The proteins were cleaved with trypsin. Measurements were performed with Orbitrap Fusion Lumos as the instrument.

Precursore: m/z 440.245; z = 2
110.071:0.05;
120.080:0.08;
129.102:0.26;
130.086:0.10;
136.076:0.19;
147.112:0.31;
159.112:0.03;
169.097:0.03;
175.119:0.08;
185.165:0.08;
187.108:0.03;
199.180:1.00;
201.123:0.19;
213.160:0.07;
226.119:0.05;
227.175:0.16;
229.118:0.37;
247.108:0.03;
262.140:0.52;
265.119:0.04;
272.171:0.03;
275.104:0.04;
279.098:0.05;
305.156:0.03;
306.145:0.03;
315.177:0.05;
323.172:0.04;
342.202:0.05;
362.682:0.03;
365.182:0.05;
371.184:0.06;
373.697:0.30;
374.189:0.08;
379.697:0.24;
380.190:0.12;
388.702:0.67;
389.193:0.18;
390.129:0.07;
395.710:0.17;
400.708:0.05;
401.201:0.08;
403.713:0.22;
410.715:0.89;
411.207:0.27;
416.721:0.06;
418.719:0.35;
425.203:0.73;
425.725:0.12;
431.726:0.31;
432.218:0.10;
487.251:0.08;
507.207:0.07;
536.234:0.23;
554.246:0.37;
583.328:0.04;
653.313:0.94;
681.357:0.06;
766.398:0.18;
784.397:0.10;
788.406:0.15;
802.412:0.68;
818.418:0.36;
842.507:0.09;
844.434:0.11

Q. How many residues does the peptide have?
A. Number of residues: 7.

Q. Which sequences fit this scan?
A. {"LIVEYDK": 0.99}

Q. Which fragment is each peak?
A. {"129.10": "y1-H2O+", "130.09": "y1-NH3+", "136.08": "Imm-Y", "147.11": "y1+", "199.18": "a2+", "227.18": "b2+", "262.14": "y2+", "342.20": "int(IVE)", "425.20": "y3+", "431.73": "precursor-NH3++", "507.21": "int(VEYD)", "536.23": "y4-H2O+", "554.25": "y4+", "653.31": "y5+", "766.40": "y6+"}

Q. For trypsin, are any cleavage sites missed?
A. The peptide contains none.

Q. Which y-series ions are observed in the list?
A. y1, y2, y3, y4, y5 and y6.

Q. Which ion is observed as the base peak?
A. The ion a2+ accounts for m/z 199.180: the first 2 residues (LI), charge 1+, minus CO.